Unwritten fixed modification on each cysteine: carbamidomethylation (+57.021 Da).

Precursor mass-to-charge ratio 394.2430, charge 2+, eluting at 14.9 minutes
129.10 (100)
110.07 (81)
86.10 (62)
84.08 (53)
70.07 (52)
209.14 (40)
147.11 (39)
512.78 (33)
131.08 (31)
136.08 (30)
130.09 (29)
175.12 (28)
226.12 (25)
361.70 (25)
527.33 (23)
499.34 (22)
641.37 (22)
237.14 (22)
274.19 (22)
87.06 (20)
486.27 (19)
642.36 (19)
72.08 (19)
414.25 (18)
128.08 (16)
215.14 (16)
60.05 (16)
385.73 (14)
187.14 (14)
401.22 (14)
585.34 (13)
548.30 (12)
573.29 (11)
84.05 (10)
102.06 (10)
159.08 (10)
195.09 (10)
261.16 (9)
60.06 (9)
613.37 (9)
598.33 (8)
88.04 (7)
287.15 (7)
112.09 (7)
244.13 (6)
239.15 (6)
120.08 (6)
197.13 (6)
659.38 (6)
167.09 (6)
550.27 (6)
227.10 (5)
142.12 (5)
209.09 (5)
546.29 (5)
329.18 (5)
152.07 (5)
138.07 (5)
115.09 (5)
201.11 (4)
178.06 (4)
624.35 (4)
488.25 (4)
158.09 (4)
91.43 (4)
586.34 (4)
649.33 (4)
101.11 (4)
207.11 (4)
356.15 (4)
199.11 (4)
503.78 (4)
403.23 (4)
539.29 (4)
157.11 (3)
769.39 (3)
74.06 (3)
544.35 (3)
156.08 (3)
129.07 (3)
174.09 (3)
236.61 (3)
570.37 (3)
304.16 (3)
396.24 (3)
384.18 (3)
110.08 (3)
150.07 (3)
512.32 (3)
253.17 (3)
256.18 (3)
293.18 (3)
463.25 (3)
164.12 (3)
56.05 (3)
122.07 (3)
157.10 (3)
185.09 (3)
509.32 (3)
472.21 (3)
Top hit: RLGSLNK
Probability: 70%
Explained peaks: 147.11 (y1); 261.16 (y2); 414.25 (b4); 527.33 (b5); 641.37 (b6); 129.10 (y1-H2O); 130.09 (y1-NH3); 244.13 (y2-NH3); 253.17 (b2-NH3); 396.24 (b4-H2O); 509.32 (b5-H2O); 624.35 (b6-NH3); 499.34 (a5); 613.37 (a6); 385.73 (precursor-NH3 2+); 60.05 (imm. S); 84.08 (imm. K-NH3); 86.10 (imm. L/I); 87.06 (imm. N); 101.11 (imm. K); 112.09 (imm. R-NH3)

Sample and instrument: The sample was sourced from Mus musculus. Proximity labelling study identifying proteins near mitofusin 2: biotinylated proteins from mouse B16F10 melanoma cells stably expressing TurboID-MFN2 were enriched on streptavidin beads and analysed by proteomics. Proteins were proteolysed with trypsin. Acquired on Q Exactive with HCD.